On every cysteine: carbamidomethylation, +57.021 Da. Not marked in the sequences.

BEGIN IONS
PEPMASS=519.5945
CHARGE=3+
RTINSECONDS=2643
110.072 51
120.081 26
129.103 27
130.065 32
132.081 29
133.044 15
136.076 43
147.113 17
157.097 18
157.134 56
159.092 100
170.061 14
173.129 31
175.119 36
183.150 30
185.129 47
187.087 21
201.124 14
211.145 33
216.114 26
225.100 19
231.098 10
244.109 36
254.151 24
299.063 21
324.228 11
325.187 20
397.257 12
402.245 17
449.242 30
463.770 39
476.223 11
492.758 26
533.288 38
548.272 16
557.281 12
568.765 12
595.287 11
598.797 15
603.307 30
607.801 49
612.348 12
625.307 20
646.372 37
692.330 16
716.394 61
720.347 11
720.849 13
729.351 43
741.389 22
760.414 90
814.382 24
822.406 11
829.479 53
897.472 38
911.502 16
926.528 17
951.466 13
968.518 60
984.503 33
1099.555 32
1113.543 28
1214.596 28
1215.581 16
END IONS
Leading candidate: VGWTESHNLMNLR
Probability: 0.99
Also possible: none found
Chemical formula: C67H105N21O20S | Calculated monoisotopic mass: 1555.7565 Da | Error: +3.3 ppm | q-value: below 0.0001
Matched peaks: y1 at 175.119, y3 at 402.245, y4 at 533.288, y5 at 646.372, y6 at 760.414, y7 at 897.472, y7(2+) at 449.242, y8 at 984.503, y8(2+) at 492.758, y9 at 1113.543, y9(2+) at 557.281, y10 at 1214.596, y10(2+) at 607.801, y12(2+) at 729.351, b2 at 157.097, y9-H2O(2+) at 548.272, y10-H2O(2+) at 598.797, y11-NH3(2+) at 692.330, y12-H2O(2+) at 720.347, a2 at 129.103, int. GW-CO at 216.114, int. SH at 225.100, int. TE at 231.098, int. GW at 244.109, imm(H) at 110.072, imm(W) at 159.092, y12-H2O(2+) 13C at 720.849

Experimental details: The protease here was trypsin. Fragment ions were generated by HCD.